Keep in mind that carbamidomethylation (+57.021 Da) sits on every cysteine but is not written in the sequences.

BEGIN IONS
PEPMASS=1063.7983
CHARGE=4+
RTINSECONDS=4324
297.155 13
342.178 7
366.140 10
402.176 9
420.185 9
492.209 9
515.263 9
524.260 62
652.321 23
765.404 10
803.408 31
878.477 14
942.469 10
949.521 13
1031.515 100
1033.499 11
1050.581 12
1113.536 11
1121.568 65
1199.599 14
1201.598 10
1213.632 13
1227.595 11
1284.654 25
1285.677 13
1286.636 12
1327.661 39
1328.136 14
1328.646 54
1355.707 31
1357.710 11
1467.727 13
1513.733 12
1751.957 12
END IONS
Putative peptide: RALEAFDLDPAQWGVNVQPYSGSPANLAAYTALLQPHDR
Confidence in the match: 90%
PTMs: none
Mass error: +11.8 ppm
Precursor neutral mass: 4251.164 Da
Residues the ladder does not order: R1-D7, L8-D9, P10-A11, G14-Q18, P19-L27, P36-R39
Interpreted peaks: y4 at 524.260 | y5 at 652.321 | y6 at 765.404 | y7 at 878.477 | y8 at 949.521 | y9 at 1050.581 | y10 at 1213.632 | y11 at 1284.654 | y12 at 1355.707 | y21(2+) at 1121.568 | b7 at 803.408 | b9 at 1031.515 | b11 at 1199.599 | b12 at 1327.661 | b13 at 1513.733 | PAQ internal at 297.155 | NVQ internal at 342.178 | PYSGS internal at 492.209

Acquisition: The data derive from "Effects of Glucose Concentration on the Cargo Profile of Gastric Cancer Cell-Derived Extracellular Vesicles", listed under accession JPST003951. Species sampled: Mus musculus. The sample: strain: GAN-KP gastric cancer cells; material: extracellular vesicles from conditioned medium. Enzymatic digestion was performed using trypsin. Run on Q Exactive.